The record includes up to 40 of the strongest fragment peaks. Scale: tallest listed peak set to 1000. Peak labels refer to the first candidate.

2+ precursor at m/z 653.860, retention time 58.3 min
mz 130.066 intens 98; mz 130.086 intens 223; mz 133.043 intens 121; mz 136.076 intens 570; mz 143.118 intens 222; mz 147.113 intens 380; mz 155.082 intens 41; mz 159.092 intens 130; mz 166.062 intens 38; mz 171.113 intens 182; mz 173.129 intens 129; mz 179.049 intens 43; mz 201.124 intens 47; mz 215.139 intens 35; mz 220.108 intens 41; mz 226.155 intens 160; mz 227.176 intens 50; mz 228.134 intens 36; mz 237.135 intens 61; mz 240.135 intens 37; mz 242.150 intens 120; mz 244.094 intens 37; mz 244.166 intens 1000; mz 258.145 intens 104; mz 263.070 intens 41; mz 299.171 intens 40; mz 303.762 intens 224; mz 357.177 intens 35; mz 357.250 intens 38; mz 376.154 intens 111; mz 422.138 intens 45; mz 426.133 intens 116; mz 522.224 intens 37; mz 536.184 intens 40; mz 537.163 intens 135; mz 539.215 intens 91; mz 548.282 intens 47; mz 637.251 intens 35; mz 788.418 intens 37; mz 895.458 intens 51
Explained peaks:
147.113: y1
244.166: y2
357.250: y3
895.458: y7
171.113: b2
130.086: y1-NH3
226.155: y2-H2O
143.118: a2
227.176: int. LI
242.150: int. LQ
263.070: int. M(ox)D
299.171: int. GLQ
376.154: int. M(ox)DL
426.133: int. YM(ox)D
539.215: int. YM(ox)DL
136.076: Y immonium
Possible identities:
1. LGLQYM(ox)DLIPK (98%)
Modified residues: oxidation on M6 | Theoretical neutral mass: 1305.7003 Da | Share of listed intensity explained: 68% | From protein: LIM and cysteine-rich domains protein 1 (LMCD1, A0A9L0SPP5) | Residues: 152-162 | Protein's organism: Equus caballus | Precursor neutral mass: 1305.705 Da | Order not shown by the fragments: L1-G2, L3-Q4, Y5-L8

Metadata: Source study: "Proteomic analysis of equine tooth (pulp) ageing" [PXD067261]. Sample origin: Equus caballus. Sample details: material: dental pulp of cheek tooth; extract: guanidine hydrochloride extract. Proteolysis was carried out with trypsin. Spectrometer: Q Exactive HF.